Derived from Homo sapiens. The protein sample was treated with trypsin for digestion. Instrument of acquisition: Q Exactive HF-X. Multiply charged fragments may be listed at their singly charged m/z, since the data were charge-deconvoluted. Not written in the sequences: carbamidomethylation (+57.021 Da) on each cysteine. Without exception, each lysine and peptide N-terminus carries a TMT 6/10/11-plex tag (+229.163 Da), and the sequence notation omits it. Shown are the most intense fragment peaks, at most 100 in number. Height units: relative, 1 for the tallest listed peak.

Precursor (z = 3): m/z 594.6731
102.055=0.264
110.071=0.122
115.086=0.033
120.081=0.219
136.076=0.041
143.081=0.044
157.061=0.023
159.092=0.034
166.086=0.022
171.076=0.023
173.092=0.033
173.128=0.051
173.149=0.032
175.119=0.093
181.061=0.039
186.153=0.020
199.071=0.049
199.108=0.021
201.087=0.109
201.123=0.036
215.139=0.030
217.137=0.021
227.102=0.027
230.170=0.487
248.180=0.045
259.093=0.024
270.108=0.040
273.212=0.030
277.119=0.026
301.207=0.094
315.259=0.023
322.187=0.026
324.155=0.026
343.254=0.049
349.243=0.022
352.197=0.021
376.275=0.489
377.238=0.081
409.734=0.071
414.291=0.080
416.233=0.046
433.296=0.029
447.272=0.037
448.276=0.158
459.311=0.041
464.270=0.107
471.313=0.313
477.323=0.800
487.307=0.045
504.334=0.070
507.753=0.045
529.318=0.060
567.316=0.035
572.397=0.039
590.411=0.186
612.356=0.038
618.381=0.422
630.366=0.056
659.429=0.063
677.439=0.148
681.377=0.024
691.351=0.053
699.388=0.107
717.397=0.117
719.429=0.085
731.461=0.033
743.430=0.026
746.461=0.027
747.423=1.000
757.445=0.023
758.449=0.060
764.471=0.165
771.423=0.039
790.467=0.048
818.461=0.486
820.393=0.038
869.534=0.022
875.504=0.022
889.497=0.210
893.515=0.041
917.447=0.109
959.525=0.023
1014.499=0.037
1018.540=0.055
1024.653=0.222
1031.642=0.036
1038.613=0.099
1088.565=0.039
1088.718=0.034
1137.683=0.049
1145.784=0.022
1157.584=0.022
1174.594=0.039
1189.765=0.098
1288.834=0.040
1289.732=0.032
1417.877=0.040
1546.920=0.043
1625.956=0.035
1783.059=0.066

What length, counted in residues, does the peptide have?
Its length is 13 residues.

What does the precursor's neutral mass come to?
That works out to 1780.997 Da: (m/z − 1.00728) × 3.

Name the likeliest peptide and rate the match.
ALGFEAAESSLTK (firm)

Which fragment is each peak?
y1+ at 376.275 | y2+ at 477.323 | y3+ at 590.411 | y4+ at 677.439 | y5+ at 764.471 | y6+ at 893.515 | b1+ at 301.207 | b2+ at 414.291 | b3+ at 471.313 | b4+ at 618.381 | b5+ at 747.423 | b6+ at 818.461 | b7+ at 889.497 | b8+ at 1018.540 | y2-H2O+ at 459.311 | y3-H2O+ at 572.397 | y4-H2O+ at 659.429 | y5-H2O+ at 746.461 | y6-H2O+ at 875.504 | b10-H2O+ at 1174.594 | a1+ at 273.212 | a5+ at 719.429 | a6+ at 790.467 | int AA-CO at 115.086 | int AA at 143.081 | int EA-CO at 173.092 | int SL-CO at 173.128 | int EA at 201.087 | int SL at 201.123 | int LT at 215.139 | int FE at 277.119 | Imm-E at 102.055 | Imm-F at 120.081 | intact tag at 230.170

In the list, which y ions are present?
y1, y2, y3, y4, y5 and y6.

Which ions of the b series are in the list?
b1, b2, b3, b4, b5, b6, b7 and b8.

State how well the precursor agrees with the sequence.
Calculated m/z: 594.6732; error: -0.1 ppm.